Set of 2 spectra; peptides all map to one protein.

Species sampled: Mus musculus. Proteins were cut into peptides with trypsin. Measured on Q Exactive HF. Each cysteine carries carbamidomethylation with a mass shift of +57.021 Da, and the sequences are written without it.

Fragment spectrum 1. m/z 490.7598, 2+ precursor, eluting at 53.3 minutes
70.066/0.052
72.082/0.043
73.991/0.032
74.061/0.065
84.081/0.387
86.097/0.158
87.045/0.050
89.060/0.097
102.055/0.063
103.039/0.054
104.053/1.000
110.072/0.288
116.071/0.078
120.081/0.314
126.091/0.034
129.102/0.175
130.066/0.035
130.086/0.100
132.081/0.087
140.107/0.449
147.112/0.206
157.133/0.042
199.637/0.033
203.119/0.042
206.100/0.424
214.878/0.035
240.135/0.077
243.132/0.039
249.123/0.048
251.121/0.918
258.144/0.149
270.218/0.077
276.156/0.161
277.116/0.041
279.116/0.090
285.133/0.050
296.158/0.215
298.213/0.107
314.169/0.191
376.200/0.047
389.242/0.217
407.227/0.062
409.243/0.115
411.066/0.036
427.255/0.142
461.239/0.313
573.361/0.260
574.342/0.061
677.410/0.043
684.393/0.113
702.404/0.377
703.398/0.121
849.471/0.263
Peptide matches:
#1 MFEK(prop)LEK (probable, 90%)
Peak annotations:
* 104.053 = imm(M)
* 251.121 = a2
* 84.081 = imm(K-NH3)
* 702.404 = y5
* 120.081 = imm(F)
* 461.239 = internal FEK(prop)
* 849.471 = y6
* 573.361 = y4
* 389.242 = y3
* 296.158 = internal EK(prop)-H2O
* 147.112 = y1
* 314.169 = internal EK(prop)
* 129.102 = y1-H2O
* 276.156 = y2
* 86.097 = imm(L/I)
* 258.144 = y2-H2O
* 427.255 = internal EK(prop)L
* 409.243 = internal EK(prop)L-H2O
* 684.393 = y5-H2O
* 298.213 = internal K(prop)L
* 130.086 = y1-NH3
* 279.116 = b2
* 270.218 = internal K(prop)L-CO
* 102.055 = imm(E)
* 243.132 = internal LE

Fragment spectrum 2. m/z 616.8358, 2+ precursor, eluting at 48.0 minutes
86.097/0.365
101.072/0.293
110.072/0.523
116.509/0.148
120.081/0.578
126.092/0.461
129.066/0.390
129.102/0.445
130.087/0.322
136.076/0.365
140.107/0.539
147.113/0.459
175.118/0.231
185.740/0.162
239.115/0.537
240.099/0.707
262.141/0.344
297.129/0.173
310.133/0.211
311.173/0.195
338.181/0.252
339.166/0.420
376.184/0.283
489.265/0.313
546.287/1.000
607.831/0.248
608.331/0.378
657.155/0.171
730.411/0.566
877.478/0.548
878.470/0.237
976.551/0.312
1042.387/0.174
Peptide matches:
#1 QQVFK(prop)GLNDK (probable, 90%)
Peak annotations:
* 546.287 = y5
* 240.099 = b2-NH3
* 120.081 = imm(F)
* 730.411 = y6
* 877.478 = y7
* 239.115 = b2-H2O
* 147.113 = y1
* 129.102 = y1-H2O
* 339.166 = b3-NH3
* 608.331 = precursor-NH3++
* 86.097 = imm(L/I)
* 262.141 = y2
* 130.087 = y1-NH3
* 489.265 = y4
* 976.551 = y8
* 101.072 = a1
* 376.184 = y3
* 338.181 = b3-H2O
* 607.831 = precursor-H2O++

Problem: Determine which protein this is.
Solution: Trifunctional enzyme subunit alpha, mitochondrial (Hadha, Q8BMS1).

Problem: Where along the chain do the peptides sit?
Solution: MFEKLEK (126-132), QQVFKGLNDK (402-411).

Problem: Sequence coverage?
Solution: covered=17; length=763 residues; coverage=2%